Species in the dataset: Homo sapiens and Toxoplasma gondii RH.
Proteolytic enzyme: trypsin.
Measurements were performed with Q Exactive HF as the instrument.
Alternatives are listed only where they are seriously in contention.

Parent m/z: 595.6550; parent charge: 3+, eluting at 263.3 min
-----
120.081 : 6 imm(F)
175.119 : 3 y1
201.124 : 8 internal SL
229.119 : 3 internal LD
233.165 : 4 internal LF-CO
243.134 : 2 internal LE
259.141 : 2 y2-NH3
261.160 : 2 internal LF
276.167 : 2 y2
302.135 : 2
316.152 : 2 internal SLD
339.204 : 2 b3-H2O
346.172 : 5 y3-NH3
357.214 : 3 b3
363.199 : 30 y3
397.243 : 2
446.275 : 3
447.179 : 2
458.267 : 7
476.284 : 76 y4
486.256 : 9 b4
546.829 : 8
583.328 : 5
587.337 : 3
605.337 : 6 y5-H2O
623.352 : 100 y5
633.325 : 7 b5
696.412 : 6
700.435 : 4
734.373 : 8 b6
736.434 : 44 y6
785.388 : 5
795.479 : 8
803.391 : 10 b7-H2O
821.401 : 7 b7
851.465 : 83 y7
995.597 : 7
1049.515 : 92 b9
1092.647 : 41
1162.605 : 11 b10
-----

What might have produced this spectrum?
DKLEFTSLDLFLSTR [confident, 99%]